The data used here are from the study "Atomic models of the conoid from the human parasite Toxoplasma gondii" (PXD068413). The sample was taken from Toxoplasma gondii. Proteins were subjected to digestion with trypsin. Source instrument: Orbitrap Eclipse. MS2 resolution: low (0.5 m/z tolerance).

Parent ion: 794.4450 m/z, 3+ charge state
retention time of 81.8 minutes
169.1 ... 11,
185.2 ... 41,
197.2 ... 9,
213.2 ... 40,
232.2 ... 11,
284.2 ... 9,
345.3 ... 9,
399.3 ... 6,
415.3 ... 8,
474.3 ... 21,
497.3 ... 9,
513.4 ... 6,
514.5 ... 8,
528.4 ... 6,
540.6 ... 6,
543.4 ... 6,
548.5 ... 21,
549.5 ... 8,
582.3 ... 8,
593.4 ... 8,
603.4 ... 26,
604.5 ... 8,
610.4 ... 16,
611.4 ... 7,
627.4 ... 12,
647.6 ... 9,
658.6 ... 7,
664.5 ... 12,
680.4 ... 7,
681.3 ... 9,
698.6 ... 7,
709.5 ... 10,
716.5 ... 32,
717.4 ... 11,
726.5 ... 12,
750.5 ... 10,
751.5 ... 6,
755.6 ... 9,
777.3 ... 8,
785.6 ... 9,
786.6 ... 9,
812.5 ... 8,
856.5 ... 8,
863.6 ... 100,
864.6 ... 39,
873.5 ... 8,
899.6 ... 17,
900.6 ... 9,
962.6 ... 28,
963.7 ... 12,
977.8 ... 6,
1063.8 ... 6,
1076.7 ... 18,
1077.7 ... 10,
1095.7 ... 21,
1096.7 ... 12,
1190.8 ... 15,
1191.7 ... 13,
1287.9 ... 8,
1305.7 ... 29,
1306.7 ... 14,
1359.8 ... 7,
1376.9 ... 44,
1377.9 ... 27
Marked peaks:
- y6, 658.6
- y7 +P, 755.6
- y8 +G, 812.5
- y9 +S, 899.6
- y11 +PV, 1095.7
- y11++, 548.5
- b16++, 785.6
- y3-NH3, 284.2
- y9 isotope, 900.6
- y11 isotope, 1096.7
ID: GGVPQTPQLVLPVPVSGPTQQGPK
Reliability: 90%
Modified residues: none; Elemental formula: C107H177N29O32; Monoisotopic mass: 2380.3114 Da; Mass error: +0.7 ppm; Bond coverage: 5 of 23; Protein match: Uncharacterized protein (TGME49_247530, A0A125YJ91); Organism: Toxoplasma gondii; Observed mass: 2380.313 Da; Residues whose order the peaks leave open: G1-V13, P14-V15, T19-K24